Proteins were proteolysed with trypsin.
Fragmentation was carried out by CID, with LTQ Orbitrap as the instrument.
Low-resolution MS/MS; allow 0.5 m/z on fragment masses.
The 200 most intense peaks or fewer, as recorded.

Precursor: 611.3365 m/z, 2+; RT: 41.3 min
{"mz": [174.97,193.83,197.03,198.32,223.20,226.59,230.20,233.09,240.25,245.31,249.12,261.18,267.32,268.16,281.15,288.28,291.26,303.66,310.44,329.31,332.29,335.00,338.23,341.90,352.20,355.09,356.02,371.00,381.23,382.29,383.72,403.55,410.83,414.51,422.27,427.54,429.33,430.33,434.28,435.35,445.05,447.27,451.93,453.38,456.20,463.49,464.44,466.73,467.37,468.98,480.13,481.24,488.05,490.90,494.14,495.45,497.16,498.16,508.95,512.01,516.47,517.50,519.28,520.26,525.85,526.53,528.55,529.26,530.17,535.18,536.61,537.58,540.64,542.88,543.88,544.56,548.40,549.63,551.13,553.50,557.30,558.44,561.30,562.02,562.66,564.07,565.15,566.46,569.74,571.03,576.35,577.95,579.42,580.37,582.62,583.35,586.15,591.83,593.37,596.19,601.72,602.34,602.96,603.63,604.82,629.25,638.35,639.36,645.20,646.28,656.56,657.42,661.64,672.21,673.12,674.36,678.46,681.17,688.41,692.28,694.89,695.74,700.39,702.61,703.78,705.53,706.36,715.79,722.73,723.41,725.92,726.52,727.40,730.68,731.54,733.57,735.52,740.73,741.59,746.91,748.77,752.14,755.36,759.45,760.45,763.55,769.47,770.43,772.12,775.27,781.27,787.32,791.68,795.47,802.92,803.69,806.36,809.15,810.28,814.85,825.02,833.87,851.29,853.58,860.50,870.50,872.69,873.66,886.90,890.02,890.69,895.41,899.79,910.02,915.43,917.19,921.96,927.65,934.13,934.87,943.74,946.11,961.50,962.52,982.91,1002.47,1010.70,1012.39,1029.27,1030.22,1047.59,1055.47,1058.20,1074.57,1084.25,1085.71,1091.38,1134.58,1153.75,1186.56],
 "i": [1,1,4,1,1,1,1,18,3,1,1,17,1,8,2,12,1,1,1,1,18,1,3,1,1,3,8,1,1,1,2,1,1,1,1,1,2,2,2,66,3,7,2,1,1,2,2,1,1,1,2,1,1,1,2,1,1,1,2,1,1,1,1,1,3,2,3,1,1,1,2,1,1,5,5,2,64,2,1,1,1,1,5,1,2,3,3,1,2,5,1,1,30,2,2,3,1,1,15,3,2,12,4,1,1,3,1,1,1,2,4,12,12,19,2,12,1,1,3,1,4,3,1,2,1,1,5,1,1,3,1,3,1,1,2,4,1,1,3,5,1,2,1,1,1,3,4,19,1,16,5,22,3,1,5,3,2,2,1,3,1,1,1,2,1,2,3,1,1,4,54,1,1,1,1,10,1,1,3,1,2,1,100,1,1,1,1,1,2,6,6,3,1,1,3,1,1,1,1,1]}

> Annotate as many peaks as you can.
233.09: a2, 261.18: b2, 288.28: y2, 332.29: b3, 429.33: b4-H2O, 435.35: y3, 447.27: b4, 548.40: y4, 561.30: b5, 602.34: parent-H2O++, 657.42: b6-NH3, 661.64: y5, 674.36: b6, 769.47: b7-H2O, 770.43: b7-NH3, 787.32: b7, 890.69: y7, 961.50: y8, 962.52: y8 isotope, 1047.59: b9

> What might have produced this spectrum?
M[Oxidation]LADNILFLR (0.99)

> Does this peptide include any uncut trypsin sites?
It has none.

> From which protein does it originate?
Motility associated factor glycosyltransferase family protein (FXB42_08740, A0A5D0WNJ8, Acetobacterium wieringae), residues 24 to 33; number of other genes with the same peptide: 1.

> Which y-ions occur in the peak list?
y2, y3, y4, y5, y7 and y8.

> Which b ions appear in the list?
b2, b3, b4, b5, b6, b7 and b9.